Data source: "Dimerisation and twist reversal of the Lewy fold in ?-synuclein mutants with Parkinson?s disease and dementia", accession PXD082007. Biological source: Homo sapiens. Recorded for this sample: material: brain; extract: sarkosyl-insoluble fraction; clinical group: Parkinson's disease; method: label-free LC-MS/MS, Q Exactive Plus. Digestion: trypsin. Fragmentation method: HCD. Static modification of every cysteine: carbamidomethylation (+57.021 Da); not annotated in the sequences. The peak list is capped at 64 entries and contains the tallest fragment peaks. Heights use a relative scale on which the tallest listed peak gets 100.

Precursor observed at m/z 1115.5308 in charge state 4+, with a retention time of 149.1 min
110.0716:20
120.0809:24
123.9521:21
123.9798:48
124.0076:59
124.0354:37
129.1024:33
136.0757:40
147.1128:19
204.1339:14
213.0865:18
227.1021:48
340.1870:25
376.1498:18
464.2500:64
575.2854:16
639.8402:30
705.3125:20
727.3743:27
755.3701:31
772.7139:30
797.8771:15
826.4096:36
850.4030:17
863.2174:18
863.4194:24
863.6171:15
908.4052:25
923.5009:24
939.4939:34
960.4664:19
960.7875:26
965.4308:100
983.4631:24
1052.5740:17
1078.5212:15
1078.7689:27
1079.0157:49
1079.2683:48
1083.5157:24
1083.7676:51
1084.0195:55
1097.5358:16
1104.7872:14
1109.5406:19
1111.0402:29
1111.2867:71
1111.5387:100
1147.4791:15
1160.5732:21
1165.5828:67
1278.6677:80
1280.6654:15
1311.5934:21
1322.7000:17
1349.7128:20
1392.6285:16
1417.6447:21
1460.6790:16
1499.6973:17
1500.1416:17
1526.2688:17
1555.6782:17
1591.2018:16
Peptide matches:
  ITDFGMCKENVFPGTTTRTFCGTPDYIAPEIIAYQPYGK [90%]
PTMs: only the fixed ones
Calculated mass: 4458.1011 Da
Share of listed intensity explained: 41%
Backbone bonds with an ion: 13 of 38
Stretches of unproven order: I1-T19, C21-T23, P24-D25, Y26-I27, P29-E30, Y34-Q35, P36-Y37
Peak assignments:
precursor-17^4 M+1	1111.5387
y11	1278.6677
precursor-17^4	1111.2867
y4	464.2500
b19^2	1079.0157
imm. Y	136.0757
y7	826.4096
y8	939.4939
y1-18	129.1024
y6	755.3701
y11^2	639.8402
precursor-18^4	1111.0402
int(PEI)	340.1870
imm. F	120.0809
b23^2	1311.5934
b25^2	1417.6447
y12	1349.7128
y1	147.1128
int(PDY)	376.1498
y9	1052.5740
y5-17	575.2854
y19^2	1078.5212
y2	204.1339